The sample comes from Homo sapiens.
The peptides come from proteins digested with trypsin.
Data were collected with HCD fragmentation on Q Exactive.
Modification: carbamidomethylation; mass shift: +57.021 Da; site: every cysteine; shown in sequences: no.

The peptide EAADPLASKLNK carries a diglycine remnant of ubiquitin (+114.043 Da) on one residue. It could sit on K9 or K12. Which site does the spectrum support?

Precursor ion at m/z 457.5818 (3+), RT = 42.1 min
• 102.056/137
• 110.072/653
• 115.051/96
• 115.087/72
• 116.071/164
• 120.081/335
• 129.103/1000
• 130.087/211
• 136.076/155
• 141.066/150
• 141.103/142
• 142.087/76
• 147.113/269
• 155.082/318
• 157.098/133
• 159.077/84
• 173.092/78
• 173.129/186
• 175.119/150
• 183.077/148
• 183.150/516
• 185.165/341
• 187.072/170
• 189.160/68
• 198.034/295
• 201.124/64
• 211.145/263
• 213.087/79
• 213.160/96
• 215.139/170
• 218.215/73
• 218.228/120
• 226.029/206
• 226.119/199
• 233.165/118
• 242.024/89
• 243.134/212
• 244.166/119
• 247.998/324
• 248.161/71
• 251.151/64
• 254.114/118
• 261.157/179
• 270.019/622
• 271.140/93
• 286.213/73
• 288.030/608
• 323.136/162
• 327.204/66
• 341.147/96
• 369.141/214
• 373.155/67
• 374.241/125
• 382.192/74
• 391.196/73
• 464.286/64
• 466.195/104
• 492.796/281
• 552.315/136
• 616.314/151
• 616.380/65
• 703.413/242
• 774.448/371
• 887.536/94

The modified site is K9, giving EAADPLASK(gg)LNK. For y_1 at 147.113 and y_3 at 374.241, K9 gives a match and placement on K12 gives none.

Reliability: high, 99%
Matched peaks: 129.103 y_1-H2O, 774.448 y_6, 492.796 y_8^2, 147.113 y_1, 703.413 y_5, 369.141 b_4-H2O, 130.087 y_1-NH3, 261.157 y_2, 183.077 b_2-H2O, 102.056 a_1, 374.241 y_3, 254.114 b_3-H2O, 466.195 b_5-H2O, 887.536 y_7, 173.092 a_2, 616.380 y_4